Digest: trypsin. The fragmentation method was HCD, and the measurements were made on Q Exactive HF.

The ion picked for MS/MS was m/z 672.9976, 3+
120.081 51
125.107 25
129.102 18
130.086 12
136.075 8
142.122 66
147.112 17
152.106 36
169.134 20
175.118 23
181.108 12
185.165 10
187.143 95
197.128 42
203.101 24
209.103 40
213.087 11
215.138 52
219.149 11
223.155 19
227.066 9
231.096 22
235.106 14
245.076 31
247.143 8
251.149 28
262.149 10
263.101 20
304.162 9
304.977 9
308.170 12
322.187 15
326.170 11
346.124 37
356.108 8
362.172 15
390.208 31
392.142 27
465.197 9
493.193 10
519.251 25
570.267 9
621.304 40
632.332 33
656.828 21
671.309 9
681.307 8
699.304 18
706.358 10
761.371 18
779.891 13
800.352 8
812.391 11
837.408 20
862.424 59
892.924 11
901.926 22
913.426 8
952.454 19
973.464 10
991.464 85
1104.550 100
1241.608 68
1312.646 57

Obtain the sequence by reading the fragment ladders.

The uncharged mass of the precursor at m/z 672.9976 (3+) is 2015.971 Da.

Stepping through the y ions from the C-terminus, beginning from water plus a proton (19.018):
y1 175.118: +156.100 = R
y2 262.149: +87.031 = S
y3 390.208: +128.059 = Q
y4 519.251: +129.043 = E
y5 632.332: +113.081 = L/I
y6 761.371: +129.039 = E
y7 862.424: +101.053 = T
y8 991.464: +129.040 = E
y9 1104.550: +113.086 = L/I
y10 1241.608: +137.058 = H
y11 1312.646: +71.038 = A
Going from the last y ion to the whole peptide (MH+): 704.33 = an unread stretch

So far the sequence reads <gap 704.33>AHLETELEQSR, with masses in place of the unread parts. I and L are not distinguished.

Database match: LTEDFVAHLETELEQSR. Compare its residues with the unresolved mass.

LTEDFV accounts for the 704.33 gap (calc. 704.338).
Peptide mass: 2015.980 Da (calculated).

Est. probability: 99%
Fragment annotation: 120.08: imm. F; 175.12: y1; 181.11: internal AH-CO; 187.14: a2; 197.13: b2-H2O; 203.10: internal TE-CO; 209.10: internal AH; 213.09: internal TE-H2O; 215.14: b2; 219.15: internal FV-CO; 223.16: internal HL-CO; 227.07: internal ED-H2O; 231.10: internal TE; 235.11: internal DF-CO; 245.08: internal ED; 247.14: internal FV; 251.15: internal HL; 262.15: y2; 263.10: internal DF; 308.17: internal VAH; 322.19: internal AHL; 326.17: b3-H2O; 346.12: internal TED; 362.17: internal DFV; 390.21: y3; 392.14: internal EDF; 493.19: internal TEDF; 519.25: y4; 621.30: y10++; 632.33: y5; 656.83: y11++; 706.36: y12++; 761.37: y6; 779.89: y13++; 837.41: y14++; 862.42: y7; 892.92: y15-H2O++; 901.93: y15++; 952.45: y16++; 973.46: y8-H2O; 991.46: y8; 1104.55: y9; 1241.61: y10; 1312.65: y11